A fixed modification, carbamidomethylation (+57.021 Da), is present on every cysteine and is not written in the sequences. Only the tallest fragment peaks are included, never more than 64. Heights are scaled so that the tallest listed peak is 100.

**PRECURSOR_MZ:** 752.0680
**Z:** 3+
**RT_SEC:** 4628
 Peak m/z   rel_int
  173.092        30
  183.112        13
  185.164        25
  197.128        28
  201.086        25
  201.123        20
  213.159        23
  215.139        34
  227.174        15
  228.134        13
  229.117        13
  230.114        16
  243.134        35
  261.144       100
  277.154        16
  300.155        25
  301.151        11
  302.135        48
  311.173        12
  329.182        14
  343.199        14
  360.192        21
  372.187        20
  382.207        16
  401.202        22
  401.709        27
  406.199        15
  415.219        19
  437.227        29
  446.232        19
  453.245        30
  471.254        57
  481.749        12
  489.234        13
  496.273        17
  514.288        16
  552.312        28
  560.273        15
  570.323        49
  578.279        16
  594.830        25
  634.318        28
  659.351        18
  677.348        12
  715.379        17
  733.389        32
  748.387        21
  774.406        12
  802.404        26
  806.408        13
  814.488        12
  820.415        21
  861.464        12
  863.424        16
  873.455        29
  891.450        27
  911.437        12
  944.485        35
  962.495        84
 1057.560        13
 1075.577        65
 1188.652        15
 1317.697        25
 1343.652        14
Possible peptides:
* VGATAAVYSAAILEYLTAEVLE (near certain)
Mods: none
Precursor mass error: +1.8 ppm
Cleavages seen: 12 of 21
Observed mass: 2253.182 Da
Stretches of unproven order: V1-A3, Y15-V20, L21-E22
Assigned peaks: 173.092 (internal AT); 185.164 (internal VL-CO); 197.128 (internal LT-H2O); 201.086 (internal AE); 201.123 (internal EV-CO); 213.159 (internal VL); 215.139 (internal LT); 227.174 (internal IL); 228.134 (b3); 229.117 (internal EV); 230.114 (internal GAT); 243.134 (y2-H2O); 261.144 (y2); 277.154 (internal YL); 300.155 (internal AEV); 301.151 (internal GATA); 302.135 (internal TAE); 311.173 (b4-H2O); 329.182 (b4); 343.199 (internal TAAV); 382.207 (b5-H2O); 401.202 (internal TAEV); 406.199 (internal LEY); 415.219 (internal LTAE); 453.245 (b6-H2O); 471.254 (b6); 552.312 (b7-H2O); 570.323 (b7); 715.379 (b8-H2O); 733.389 (b8); 802.404 (b9-H2O); 820.415 (b9); 873.455 (b10-H2O); 891.450 (b10); 944.485 (b11-H2O); 962.495 (b11); 1057.560 (b12-H2O); 1075.577 (b12); 1188.652 (b13); 1317.697 (b14)

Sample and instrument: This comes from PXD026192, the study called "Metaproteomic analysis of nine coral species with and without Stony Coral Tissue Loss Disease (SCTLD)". Conditions of this sample: organism: Meandrina meandrites; material: coral nubbin (tissue with skeleton). Proteins were cut into peptides with trypsin. Spectrometer: Orbitrap Fusion Lumos.